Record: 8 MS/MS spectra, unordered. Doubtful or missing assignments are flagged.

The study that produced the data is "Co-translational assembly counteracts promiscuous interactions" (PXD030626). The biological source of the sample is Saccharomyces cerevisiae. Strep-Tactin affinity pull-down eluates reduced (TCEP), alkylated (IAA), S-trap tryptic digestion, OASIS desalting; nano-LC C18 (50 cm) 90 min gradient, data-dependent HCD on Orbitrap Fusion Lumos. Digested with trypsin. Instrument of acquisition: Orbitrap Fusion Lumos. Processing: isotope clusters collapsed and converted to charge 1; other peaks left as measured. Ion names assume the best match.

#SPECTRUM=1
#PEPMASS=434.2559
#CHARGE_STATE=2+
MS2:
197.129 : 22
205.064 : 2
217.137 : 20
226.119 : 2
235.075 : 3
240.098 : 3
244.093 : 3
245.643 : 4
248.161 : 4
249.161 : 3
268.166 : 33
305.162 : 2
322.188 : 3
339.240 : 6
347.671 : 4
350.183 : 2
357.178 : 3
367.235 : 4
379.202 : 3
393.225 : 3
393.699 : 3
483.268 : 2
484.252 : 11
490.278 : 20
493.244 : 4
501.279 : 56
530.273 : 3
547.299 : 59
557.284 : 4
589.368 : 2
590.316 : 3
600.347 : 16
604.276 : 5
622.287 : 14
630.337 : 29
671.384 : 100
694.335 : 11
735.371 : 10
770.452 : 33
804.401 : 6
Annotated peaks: y4 at 501.279, y5 +V at 600.347, y6 +A at 671.384, y7 +V at 770.452, b2 +PV at 197.129, b3 +A at 268.166, b4 +V at 367.235, y4-18 at 483.268, y4-17 at 484.252, a4 at 339.240
Hits:
1. PVAVPTQR	99%
Backbone bonds with an ion: 4 of 7
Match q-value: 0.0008

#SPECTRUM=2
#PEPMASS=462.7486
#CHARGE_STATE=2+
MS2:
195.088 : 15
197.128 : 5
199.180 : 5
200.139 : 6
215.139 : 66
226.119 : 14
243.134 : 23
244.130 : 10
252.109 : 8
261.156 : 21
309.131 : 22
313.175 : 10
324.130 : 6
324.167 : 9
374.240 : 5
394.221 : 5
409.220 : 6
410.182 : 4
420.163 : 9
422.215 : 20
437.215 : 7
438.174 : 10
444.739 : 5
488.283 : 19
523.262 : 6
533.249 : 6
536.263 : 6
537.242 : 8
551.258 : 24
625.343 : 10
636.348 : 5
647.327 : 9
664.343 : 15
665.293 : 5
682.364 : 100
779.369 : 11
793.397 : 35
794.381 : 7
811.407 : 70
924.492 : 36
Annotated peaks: y2 +NK at 261.156, y3 +I at 374.240, y4 +N at 488.283, y5 +H at 625.343, y5^2+ at 313.175, y6 +G at 682.364, y7 +E at 811.407, b2 +LE at 243.134, b4 +GH at 437.215, b5 +N at 551.258, b6 +I at 664.343, y2-17 at 244.130, y7-18 at 793.397, y7-17 at 794.381, b5-18 at 533.249, a2 at 215.139, a4 at 409.220, a5 at 523.262, a6 at 636.348, precursor at 924.492, internal-GH at 195.088, internal-HN at 252.109, internal-GHN at 309.131, internal-EGH at 324.130, internal-GHNI at 422.215, internal-EGHN at 438.174
Hits:
1. LEGHNINK	99%
Backbone bonds with an ion: 6 of 7
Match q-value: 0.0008
Cleavage: one end was not made by the enzyme

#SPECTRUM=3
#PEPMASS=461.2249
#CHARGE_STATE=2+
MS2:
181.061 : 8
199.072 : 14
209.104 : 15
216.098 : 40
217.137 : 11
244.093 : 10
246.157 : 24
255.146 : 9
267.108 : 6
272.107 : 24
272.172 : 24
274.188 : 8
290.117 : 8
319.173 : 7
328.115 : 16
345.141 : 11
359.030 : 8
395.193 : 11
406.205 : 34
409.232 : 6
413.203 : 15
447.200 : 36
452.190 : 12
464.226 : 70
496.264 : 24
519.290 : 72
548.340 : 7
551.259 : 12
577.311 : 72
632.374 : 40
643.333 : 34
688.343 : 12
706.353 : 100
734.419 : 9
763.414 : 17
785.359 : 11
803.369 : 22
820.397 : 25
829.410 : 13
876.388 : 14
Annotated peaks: y2 +AR at 246.157, y3 +W[+31.9898] at 464.226, y4 +L at 577.311, y5 +E at 706.353, y6 +N at 820.397, b2 +TN at 216.098, b3 +E at 345.141, y3-17 at 447.200, y5-18 at 688.343, y6-17 at 803.369, b2-17 at 199.072, b3-17 at 328.115, internal-NE at 244.093, internal-W[+31.9898]A at 290.117
Hits:
1. TNELW[+31.9898]AR	90%
Backbone bonds with an ion: 5 of 6
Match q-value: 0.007

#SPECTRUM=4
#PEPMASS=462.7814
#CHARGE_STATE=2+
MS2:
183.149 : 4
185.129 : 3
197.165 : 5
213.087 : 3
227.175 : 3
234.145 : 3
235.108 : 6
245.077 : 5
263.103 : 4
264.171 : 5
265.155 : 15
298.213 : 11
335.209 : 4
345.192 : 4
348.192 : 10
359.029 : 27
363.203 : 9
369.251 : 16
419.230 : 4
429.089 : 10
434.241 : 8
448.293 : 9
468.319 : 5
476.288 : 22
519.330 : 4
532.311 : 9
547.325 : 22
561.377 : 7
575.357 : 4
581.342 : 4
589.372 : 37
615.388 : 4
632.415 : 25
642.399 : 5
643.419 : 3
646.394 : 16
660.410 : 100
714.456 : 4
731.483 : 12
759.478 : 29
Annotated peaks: y2 +VF at 265.155, b3 +KYA at 363.203, b4 +I at 476.288, b5 +L at 589.372, b6 +A at 660.410, b7 +V at 759.478, b3-18 at 345.192, b6-18 at 642.399, a2 at 264.171, a3 at 335.209, a4 at 448.293, a5 at 561.377, a6 at 632.415, a7 at 731.483, internal-AI at 185.129, internal-IL at 227.175, internal-YA at 235.108, internal-AIL at 298.213, internal-YAI at 348.192, internal-AILA at 369.251
Hits:
1. KYAILAVF	99%
Backbone bonds with an ion: 5 of 7
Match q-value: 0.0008
Cleavage: one end was not made by the enzyme

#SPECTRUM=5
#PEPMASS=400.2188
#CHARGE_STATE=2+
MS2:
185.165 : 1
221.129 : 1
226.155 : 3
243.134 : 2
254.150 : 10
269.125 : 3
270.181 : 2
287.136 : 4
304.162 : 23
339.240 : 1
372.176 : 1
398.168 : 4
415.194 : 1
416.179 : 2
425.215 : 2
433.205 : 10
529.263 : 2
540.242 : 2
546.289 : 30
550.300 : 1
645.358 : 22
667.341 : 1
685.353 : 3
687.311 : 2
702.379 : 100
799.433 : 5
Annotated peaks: y2 +ER at 304.162, y3 +E at 433.205, y4 +I at 546.289, y5 +V at 645.358, y6 +G at 702.379, b3 +PGV at 254.150, y2-17 at 287.136, y3-18 at 415.194, y3-17 at 416.179, y4-17 at 529.263, y6-17 at 685.353, a3 at 226.155, precursor at 799.433, internal-IE at 243.134, internal-GVI at 270.181, internal-IEE at 372.176
Hits:
1. PGVIEER	99%
Backbone bonds with an ion: 5 of 6
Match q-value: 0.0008
Cleavage: one end was not made by the enzyme

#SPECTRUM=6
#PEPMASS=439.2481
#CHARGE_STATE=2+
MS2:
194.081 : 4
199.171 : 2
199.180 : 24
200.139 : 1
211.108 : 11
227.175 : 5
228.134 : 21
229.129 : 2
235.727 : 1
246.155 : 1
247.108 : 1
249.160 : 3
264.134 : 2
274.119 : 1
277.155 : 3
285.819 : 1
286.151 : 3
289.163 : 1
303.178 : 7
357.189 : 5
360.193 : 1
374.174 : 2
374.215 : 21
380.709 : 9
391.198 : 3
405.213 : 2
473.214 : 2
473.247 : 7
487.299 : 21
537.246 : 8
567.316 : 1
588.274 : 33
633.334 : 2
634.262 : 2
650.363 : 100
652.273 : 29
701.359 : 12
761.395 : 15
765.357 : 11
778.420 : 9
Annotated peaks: y2 +AR at 246.155, y3 +G at 303.178, y4 +A at 374.215, y5 +I at 487.299, y6 +Y at 650.363, y7 +Q at 778.420, b2 +VQ at 228.134, b3 +Y at 391.198, y2-17 at 229.129, y3-17 at 286.151, y4-17 at 357.189, y6-17 at 633.334, y7-17 at 761.395, b2-17 at 211.108, b3-17 at 374.174, a2 at 200.139, internal-YI-28 at 249.160, internal-YI at 277.155, internal-QYI at 405.213
Hits:
1. VQYIAGAR	99%
Backbone bonds with an ion: 6 of 7
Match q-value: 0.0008

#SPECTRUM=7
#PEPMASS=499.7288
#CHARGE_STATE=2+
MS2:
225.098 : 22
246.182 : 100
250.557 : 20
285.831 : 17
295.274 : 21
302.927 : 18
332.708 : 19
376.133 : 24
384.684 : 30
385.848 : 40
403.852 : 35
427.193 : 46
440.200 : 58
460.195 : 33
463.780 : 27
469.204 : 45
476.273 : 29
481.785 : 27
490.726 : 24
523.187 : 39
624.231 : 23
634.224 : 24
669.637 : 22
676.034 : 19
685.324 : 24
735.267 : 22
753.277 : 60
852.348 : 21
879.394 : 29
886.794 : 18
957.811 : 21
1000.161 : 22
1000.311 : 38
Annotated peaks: y2 +VK at 246.182, y4 +TE at 476.273, b4 at 523.187, b5 +T at 624.231, b6 +E at 753.277, b7 +V at 852.348, y6-18^2+ at 384.684, y7-18 at 879.394, y7-18^2+ at 440.200, b6-18 at 735.267, precursor-18^2+ at 490.726
Hits:
1. TE[-18.0106]M[+15.9949]YTEVK	40%
2. T[-18.0106]EM[+15.9949]YTEVK	15%
3. TEM[+15.9949]YT[-18.0106]EVK	15%
4. TEM[+15.9949]YTE[-18.0106]VK	10%
The peaks do not settle the modification site.

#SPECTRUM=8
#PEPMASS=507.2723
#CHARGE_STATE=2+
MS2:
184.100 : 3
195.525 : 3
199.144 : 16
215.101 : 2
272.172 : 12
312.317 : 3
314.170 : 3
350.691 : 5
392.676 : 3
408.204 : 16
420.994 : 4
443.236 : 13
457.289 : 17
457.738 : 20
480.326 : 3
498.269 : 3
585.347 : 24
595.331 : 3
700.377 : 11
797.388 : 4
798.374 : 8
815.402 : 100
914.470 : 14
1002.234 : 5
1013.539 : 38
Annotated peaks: y2 +PR at 272.172, y4 +GK at 457.289, y5 +Q at 585.347, y6 +D at 700.377, y6^2+ at 350.691, y7 +D at 815.402, y7^2+ at 408.204, y8 +V at 914.470, y8^2+ at 457.738, b2 +VV at 199.144, b3 +D at 314.170, y7-18 at 797.388, y7-17 at 798.374, precursor-18^2+ at 498.269, precursor at 1013.539, internal-VD at 215.101
Hits:
1. VVDDQGKPR	99%
Backbone bonds with an ion: 6 of 8
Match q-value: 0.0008
Cleavage: one end was not made by the enzyme